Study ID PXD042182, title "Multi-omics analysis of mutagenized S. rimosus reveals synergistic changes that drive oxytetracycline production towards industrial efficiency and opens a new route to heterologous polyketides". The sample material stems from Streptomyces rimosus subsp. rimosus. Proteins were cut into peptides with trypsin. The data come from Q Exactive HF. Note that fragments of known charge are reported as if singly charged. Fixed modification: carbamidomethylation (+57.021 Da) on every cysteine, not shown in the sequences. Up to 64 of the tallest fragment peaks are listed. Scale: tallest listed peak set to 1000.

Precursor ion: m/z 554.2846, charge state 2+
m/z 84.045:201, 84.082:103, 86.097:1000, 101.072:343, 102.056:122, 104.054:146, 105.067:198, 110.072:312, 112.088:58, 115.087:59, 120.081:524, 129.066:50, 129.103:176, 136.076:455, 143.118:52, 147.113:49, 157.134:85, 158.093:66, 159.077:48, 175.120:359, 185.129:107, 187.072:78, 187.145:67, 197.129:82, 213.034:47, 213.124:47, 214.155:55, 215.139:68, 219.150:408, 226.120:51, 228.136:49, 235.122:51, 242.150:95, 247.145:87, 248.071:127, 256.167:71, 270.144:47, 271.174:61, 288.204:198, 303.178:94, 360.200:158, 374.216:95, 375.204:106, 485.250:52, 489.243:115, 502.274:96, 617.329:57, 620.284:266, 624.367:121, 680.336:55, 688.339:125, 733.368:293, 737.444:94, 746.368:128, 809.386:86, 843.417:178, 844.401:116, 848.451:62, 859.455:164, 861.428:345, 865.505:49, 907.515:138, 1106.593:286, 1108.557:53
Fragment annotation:
Imm-E-18 84.045
Imm-L/I 86.097
Imm-Q 101.072
Imm-E 102.056
Imm-M 104.054
Imm-R-17 112.088
Imm-F 120.081
y1-17 158.093
EG-28 internal 159.077
y1 175.120
EG internal 187.072
QL-28 internal 214.155
a2 219.150
VQ internal 228.136
QL internal 242.150
b2 247.145
y2 303.178
y3 360.200
b3 375.204
y4 489.243
y5 620.284
y6 733.368
y7-18 843.417
y7-17 844.401
y7 861.428
Suggested sequence: FVQLMEGQR - 99%
PTMs: none | Elemental formula: C48H78N14O14S | Error: +0.3 ppm | Explained intensity: 56% | Bonds covered: 7 of 8 | Organism: Streptomyces rimosus